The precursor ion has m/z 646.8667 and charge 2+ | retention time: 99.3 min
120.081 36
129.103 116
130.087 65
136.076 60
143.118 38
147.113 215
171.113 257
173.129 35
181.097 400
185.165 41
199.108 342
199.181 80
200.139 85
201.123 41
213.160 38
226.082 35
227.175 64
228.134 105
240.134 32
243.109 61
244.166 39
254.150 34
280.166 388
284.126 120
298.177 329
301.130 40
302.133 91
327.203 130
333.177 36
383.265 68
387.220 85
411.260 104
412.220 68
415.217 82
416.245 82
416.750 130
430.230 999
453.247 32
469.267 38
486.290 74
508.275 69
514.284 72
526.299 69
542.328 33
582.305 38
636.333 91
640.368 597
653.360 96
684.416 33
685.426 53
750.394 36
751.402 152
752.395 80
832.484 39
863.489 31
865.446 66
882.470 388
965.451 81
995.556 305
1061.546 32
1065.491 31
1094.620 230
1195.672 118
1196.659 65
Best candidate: PTVLNQPLPGEK, 0.99
PTMs: none
Elemental formula: C58H97N15O18
Matched intensity: 78%
Organism: Homo sapiens
Measured neutral mass: 1291.719 Da
Stretches of unproven order: N5-Q6, P7-L8, G10-E11
Fragment assignments: y1-H2O (129.103); y1-NH3 (130.087); y1 (147.113); a2 (171.113); internal-TV-CO (173.129); b2-H2O (181.097); internal-VL-CO (185.165); b2 (199.108); internal-LN-CO (200.139); internal-TV (201.123); internal-VL (213.160); internal-LN (228.134); internal-NQ (243.109); b3-H2O (280.166); internal-PGE (284.126); b3 (298.177); internal-VLN (327.203); y3 (333.177); a4 (383.265); b4 (411.260); y4-H2O (412.220); y4 (430.230); internal-LNQP (453.247); b5-NH3 (508.275); b6-NH3 (636.333); y6 (640.368); b6 (653.360); y7-NH3 (751.402); y8-NH3 (865.446); y8 (882.470); y9 (995.556); y10 (1094.620); y11 (1195.672)

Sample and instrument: Species sampled: Homo sapiens. Digest: trypsin. Note that fragmentation was by HCD.